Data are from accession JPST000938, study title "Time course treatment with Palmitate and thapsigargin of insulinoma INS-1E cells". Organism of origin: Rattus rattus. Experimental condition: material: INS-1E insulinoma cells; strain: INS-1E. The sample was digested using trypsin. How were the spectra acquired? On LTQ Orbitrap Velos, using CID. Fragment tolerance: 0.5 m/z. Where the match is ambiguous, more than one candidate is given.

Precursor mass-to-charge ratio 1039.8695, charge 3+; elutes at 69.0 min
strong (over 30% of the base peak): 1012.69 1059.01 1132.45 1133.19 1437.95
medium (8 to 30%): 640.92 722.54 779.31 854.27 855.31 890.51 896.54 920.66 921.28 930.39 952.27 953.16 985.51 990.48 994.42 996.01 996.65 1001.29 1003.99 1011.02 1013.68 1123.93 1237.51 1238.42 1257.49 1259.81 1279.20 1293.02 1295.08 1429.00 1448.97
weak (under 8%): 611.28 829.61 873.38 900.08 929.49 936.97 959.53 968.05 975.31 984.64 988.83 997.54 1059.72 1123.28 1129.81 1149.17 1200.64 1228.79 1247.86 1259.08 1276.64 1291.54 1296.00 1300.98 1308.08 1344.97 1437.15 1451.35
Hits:
* [+304.2054]-TLRDIETFYNTSIEEM[+15.9949]PLNVADLI: 99%
Modified residues: an iTRAQ 8-plex tag on the N-terminus and oxidation on M16
Chemical formula: C131[13C]7H221N32[15N]O46S
Monoisotopic mass: 3116.5894 Da
Error: -0.9 ppm
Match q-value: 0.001
Observed mass: 3116.587 Da
Order not fixed by the main ion series: T1-T7, T11-S12, P17-L18, V20-D22
Assignments: 854.27 y8; 1001.29 y9; 1133.19 b7; 640.92 b8++; 722.54 b9++; 779.31 b10++; 873.38 b12++; 930.39 b13++; 994.42 b14++; 1059.01 b15++; 1132.45 b16++; 1237.51 b18++; 1295.08 b19++; 1437.15 b22++; 985.51 b14-H2O++; 855.31 y8 isotope